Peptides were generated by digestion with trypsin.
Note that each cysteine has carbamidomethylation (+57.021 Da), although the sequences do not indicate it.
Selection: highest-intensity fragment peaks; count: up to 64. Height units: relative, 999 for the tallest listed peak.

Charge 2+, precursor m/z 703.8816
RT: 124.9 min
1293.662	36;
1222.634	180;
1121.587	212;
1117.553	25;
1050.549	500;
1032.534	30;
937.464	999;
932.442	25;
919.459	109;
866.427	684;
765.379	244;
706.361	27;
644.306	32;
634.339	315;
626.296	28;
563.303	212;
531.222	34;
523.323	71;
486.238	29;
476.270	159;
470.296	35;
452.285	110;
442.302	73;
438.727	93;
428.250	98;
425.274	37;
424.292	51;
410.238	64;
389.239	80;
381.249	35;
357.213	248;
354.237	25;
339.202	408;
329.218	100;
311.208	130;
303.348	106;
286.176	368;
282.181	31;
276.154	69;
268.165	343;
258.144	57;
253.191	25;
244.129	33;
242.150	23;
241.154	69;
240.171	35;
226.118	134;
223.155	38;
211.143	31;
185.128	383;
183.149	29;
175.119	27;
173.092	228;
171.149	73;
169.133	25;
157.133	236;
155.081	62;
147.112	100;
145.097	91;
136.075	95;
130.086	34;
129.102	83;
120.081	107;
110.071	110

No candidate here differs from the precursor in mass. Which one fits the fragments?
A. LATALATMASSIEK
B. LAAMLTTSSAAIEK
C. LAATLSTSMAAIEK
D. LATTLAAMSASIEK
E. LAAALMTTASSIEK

Option A. The b and y ion matches total 17 for A, 6 for B, 10 for C, 11 for D and 9 for E.

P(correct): 99%
Peak assignments: 129.102 (y1-H2O), 130.086 (y1-NH3), 145.097 (int AT-CO), 147.112 (y1), 155.081 (int AT-H2O), 157.133 (a2), 173.092 (int AT), 185.128 (b2), 226.118 (int ATA-H2O), 244.129 (int ATA), 258.144 (y2-H2O), 268.165 (b3-H2O), 276.154 (y2), 286.176 (b3), 329.218 (a4), 339.202 (b4-H2O), 357.213 (b4), 389.239 (y3), 442.302 (a5), 452.285 (b5-H2O), 470.296 (b5), 476.270 (y4), 523.323 (b6-H2O), 563.303 (y5), 634.339 (y6), 765.379 (y7), 866.427 (y8), 919.459 (y9-H2O), 937.464 (y9), 1032.534 (y10-H2O), 1050.549 (y10), 1121.587 (y11), 1222.634 (y12), 1293.662 (y13)